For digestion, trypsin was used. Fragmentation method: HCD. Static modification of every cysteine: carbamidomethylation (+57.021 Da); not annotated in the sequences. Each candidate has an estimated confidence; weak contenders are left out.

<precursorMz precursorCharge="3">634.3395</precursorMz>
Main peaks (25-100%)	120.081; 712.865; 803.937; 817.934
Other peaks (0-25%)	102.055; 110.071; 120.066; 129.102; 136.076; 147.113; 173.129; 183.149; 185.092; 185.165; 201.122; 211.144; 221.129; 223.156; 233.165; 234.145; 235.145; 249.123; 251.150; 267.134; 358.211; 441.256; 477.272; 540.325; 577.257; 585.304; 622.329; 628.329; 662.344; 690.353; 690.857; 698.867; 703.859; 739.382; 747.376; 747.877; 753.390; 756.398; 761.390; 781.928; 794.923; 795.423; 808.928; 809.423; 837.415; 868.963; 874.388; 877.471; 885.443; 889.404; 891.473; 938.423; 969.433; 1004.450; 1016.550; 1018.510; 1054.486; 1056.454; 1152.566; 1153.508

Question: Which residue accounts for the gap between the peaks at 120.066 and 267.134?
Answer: Taking the difference yields 147.068, in agreement with phenylalanine (F), residue mass 147.068.

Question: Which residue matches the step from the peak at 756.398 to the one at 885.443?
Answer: The spacing of 129.045 matches glutamate (E), whose residue mass is 129.043.

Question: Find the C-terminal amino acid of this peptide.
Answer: Threonine, T.

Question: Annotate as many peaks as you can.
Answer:
| m/z | ion |
|---|---|
| 120.066 | y1 |
| 267.134 | y2 |
| 477.272 | y4 |
| 1016.550 | y9 |
| 441.256 | b4 |
| 221.129 | b4(2+) |
| 540.325 | b5 |
| 756.398 | b7 |
| 885.443 | b8 |
| 585.304 | b10(2+) |
| 662.344 | b12(2+) |
| 712.865 | b13(2+) |
| 761.390 | b14(2+) |
| 817.934 | b15(2+) |
| 891.473 | b16(2+) |
| 102.055 | y1-H2O |
| 249.123 | y2-H2O |
| 739.382 | b7-NH3 |
| 1152.566 | b10-NH3 |
| 703.859 | b13-H2O(2+) |
| 808.928 | b15-H2O(2+) |
| 809.423 | b15-NH3(2+) |
| 628.329 | precursor-H2O(3+) |
| 183.149 | PL-CO internal |
| 211.144 | PL internal |
| 358.211 | PLF internal |
| 120.081 | imm F |

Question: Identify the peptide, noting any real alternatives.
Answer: RGQVVSEEQRPGTPLFT
Assignment confidence: probable, 90%

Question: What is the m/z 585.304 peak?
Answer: It is b10(2+) at m/z 585.304: the first 10 residues (RGQVVSEEQR), charge 2+.